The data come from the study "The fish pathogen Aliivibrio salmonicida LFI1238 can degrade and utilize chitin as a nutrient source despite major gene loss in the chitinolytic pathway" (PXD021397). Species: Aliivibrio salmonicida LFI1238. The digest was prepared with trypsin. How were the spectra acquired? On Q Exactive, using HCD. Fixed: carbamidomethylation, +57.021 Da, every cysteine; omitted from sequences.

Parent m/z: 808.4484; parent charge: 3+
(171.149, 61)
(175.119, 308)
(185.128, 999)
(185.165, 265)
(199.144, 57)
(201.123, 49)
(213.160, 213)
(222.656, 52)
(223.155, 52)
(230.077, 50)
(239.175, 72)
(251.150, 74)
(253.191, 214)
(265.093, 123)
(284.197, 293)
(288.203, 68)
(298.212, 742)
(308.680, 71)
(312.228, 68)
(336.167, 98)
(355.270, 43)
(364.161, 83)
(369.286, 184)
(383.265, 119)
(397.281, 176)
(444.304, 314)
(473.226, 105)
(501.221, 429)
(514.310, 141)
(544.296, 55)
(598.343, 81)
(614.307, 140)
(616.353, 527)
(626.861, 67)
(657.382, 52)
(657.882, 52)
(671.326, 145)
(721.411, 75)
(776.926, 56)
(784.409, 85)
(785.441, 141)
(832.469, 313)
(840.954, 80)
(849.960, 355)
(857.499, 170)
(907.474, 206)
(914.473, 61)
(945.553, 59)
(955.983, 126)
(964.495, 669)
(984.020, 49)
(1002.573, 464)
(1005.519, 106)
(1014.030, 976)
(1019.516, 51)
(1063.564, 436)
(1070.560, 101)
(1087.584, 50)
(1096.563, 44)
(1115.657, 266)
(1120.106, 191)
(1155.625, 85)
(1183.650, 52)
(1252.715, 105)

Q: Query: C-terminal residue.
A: The residue is arginine (R).

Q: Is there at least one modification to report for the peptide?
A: The answer is no.

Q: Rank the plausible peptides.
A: IALVVNDEQQLLGVVTDGDIRR
Probability: 99%

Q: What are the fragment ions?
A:
175.119 → y1
444.304 → y3
222.656 → y3^2+
616.353 → y5
308.680 → y5^2+
1087.584 → y10
544.296 → y10^2+
657.382 → y12^2+
721.411 → y13^2+
785.441 → y14^2+
849.960 → y15^2+
907.474 → y16^2+
964.495 → y17^2+
1014.030 → y18^2+
1063.564 → y19^2+
1120.106 → y20^2+
1155.625 → y21^2+
185.128 → b2
298.212 → b3
397.281 → b4
598.343 → y5-H2O
914.473 → y8-NH3
1070.560 → y10-NH3
1183.650 → y11-NH3
776.926 → y14-NH3^2+
840.954 → y15-H2O^2+
955.983 → y17-NH3^2+
1005.519 → y18-NH3^2+
369.286 → a4
171.149 → internal-VV-CO
185.165 → internal-LV-CO
199.144 → internal-VV
201.123 → internal-VT
213.160 → internal-LV
230.077 → internal-ND
284.197 → internal-ALV
312.228 → internal-LVV
383.265 → internal-ALVV
657.882 → y12^2+ M+1

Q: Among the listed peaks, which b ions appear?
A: b2, b3 and b4.

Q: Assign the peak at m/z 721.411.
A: The peak at m/z 721.411 is y13^2+: the last 13 residues (QLLGVVTDGDIRR), charge 2+.